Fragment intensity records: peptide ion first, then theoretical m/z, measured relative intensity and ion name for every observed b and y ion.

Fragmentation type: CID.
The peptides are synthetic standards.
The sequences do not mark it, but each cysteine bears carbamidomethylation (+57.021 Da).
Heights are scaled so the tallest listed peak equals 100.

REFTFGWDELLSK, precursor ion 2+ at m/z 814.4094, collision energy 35
347.229,13 = y3; 460.313,20 = y4; 534.267,7 = b4; 584.757,20 = b9++; 589.356,40 = y5; 641.299,7 = b10++;
681.336,20 = b5; 704.383,13 = y6; 738.357,13 = b6; 741.357,7 = b12++; 924.436,40 = b7; 947.483,13 = y8;
1039.463,100 = b8; 1168.506,87 = b9; 1281.590,80 = b10; 1394.674,80 = b11; 1481.706,27 = b12

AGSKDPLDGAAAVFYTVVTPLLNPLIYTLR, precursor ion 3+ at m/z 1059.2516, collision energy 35
389.251,2 = y3; 459.220,2 = b5; 527.762,1 = b12++; 552.314,7 = y4; 577.296,1 = b13++; 656.903,11 = y11++;
665.398,3 = y5; 669.357,2 = b7; 707.427,3 = y12++; 732.362,2 = b15++; 778.482,1 = y6; 782.886,3 = b16++;
784.384,6 = b8; 806.495,1 = y14++; 832.420,11 = b17++; 841.405,4 = b9; 857.019,1 = y15++; 875.535,18 = y7;
881.954,14 = b18++; 912.442,6 = b10; 932.478,39 = b19++; 938.551,1 = y16++; 981.004,2 = b20++; 983.479,5 = b11;
989.578,26 = y8; 1012.085,2 = y17++; 1037.546,7 = b21++; 1094.088,8 = b22++; 1102.662,9 = y9; 1151.110,8 = b23++;
1153.585,9 = b13; 1196.686,1 = y22++; 1199.636,1 = b24++; 1215.746,4 = y10; 1254.199,4 = y23++; 1256.178,3 = b25++;
1300.653,2 = b14; 1310.741,1 = y24++; 1312.799,100 = y11; 1394.252,2 = b27++; 1413.846,31 = y12; 1416.781,2 = y26++;
1463.717,2 = b15; 1512.915,20 = y13; 1611.983,2 = y14; 1663.833,1 = b17; 1762.901,2 = b18; 1863.949,2 = b19

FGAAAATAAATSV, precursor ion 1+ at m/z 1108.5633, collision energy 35
489.246,14 = b6; 590.293,14 = b7; 620.325,11 = y7; 661.330,51 = b8; 691.362,8 = y8; 732.367,81 = b9;
762.399,11 = y9; 803.405,100 = b10; 833.436,22 = y10; 904.473,100 = y11; 991.484,86 = b12